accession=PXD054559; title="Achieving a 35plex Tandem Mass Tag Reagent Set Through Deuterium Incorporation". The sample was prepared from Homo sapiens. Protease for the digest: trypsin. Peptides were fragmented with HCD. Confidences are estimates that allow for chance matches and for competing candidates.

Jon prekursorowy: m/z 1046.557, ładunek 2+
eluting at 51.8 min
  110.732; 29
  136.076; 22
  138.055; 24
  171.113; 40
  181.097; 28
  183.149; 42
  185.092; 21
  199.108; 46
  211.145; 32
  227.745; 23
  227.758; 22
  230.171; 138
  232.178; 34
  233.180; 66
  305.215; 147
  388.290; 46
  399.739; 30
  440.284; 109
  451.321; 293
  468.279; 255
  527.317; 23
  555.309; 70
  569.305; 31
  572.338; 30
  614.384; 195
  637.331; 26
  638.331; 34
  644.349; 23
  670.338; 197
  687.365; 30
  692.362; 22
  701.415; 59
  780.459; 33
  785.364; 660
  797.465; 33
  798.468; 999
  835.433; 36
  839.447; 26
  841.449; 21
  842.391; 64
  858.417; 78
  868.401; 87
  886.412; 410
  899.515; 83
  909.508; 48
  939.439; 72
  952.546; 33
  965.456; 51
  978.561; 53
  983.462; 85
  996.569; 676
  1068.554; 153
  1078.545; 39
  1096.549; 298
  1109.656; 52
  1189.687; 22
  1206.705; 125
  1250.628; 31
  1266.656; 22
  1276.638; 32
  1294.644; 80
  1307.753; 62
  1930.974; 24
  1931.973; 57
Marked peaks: 136.076 -> imm. Y, 171.113 -> int(TP-CO), 181.097 -> int(TP-H2O), 183.149 -> int(PL-CO), 185.092 -> int(PS), 199.108 -> int(TP), 211.145 -> int(PL), 305.215 -> tag ion, 440.284 -> a1, 451.321 -> y1, 468.279 -> b1, 527.317 -> a2, 555.309 -> b2, 614.384 -> y2, 670.338 -> b3, 701.415 -> y3, 780.459 -> y4-H2O, 785.364 -> b4, 798.468 -> y4, 858.417 -> a5, 868.401 -> b5-H2O, 886.412 -> b5, 899.515 -> y5, 965.456 -> b6-H2O, 978.561 -> y6-H2O, 983.462 -> b6, 996.569 -> y6, 1068.554 -> a7, 1078.545 -> b7-H2O, 1096.549 -> b7, 1109.656 -> y7, 1189.687 -> y8-NH3, 1206.705 -> y8, 1266.656 -> a9, 1276.638 -> b9-H2O, 1294.644 -> b9, 1307.753 -> y9
Candidate: (+304.21)-YSDDTPLPTPSYK(+304.21) (confidence 0.99)
Modifications: a TMTpro tag on the N-terminus and a TMTpro tag on K13 | Elemental formula: C83[13C]14H148N16[15N]4O30 | Backbone bonds with an ion: 12 of 12 | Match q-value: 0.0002 | Organism: Homo sapiens | Neutral mass: 2091.099 Da | Stretches of unproven order: none